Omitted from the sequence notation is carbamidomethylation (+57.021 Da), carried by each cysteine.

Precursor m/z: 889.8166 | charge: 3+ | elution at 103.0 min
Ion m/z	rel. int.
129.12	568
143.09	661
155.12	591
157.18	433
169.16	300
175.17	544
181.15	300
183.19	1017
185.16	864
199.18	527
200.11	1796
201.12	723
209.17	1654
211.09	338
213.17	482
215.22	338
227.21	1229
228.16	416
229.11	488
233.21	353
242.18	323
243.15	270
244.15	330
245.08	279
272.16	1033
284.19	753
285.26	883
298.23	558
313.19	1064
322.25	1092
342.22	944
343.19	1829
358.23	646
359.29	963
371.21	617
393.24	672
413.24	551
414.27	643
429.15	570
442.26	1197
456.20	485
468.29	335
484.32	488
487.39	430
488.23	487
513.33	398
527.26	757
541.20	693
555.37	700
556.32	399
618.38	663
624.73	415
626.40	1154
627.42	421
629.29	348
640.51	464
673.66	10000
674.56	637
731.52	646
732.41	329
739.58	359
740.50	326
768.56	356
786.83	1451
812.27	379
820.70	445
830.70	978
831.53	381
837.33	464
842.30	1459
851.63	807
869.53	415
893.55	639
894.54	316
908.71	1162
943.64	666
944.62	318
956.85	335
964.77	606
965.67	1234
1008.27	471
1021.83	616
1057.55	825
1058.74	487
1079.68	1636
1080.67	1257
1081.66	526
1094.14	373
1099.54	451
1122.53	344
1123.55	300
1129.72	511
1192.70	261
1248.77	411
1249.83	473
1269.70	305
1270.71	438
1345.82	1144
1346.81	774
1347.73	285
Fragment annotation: {"175.17": "y1 +R", "359.29": "y3 +AL", "618.38": "y6 +GSD", "731.52": "y7 +L", "830.70": "y8 +V", "943.64": "y9 +L", "1080.67": "y10 +H", "1248.77": "y12 +PA", "1345.82": "y13 +P", "673.66": "y13++", "786.83": "y15++ +PE", "908.71": "y17++ +DE", "1057.55": "y20++ +AIL", "143.09": "b2 +AA", "272.16": "b3 +E", "343.19": "b4 +A", "442.26": "b5 +V", "555.37": "b6 +L", "626.40": "b7 +A", "739.58": "b8 +I", "157.18": "y1-H2O", "342.22": "y3-NH3", "244.15": "a3", "627.42": "b7 M+1", "732.41": "y7 M+1", "831.53": "y8 M+1", "944.62": "y9 M+1", "1081.66": "y10 M+1", "1346.81": "y13 M+1"}
Call: AAEAVLAILDEPEPPAHLVLGSDALR
How sure: 99%
Monoisotopic mass: 2666.4279 Da
Precursor error: +0.0 ppm
Intensity explained: 43%
Bond coverage: 18 of 25
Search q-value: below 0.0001
Species: Mycolicibacterium smegmatis

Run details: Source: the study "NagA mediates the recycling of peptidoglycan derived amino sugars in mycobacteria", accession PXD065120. The specimen is from Mycolicibacterium smegmatis. Conditions of this sample: material: whole cells; medium: Middlebrook 7H9; time: mid-exponential phase (OD600 0.8); genotype: wild type. For digestion, trypsin was used. Measurements were performed with Orbitrap Fusion as the instrument. MS2 resolution: low (0.5 m/z tolerance).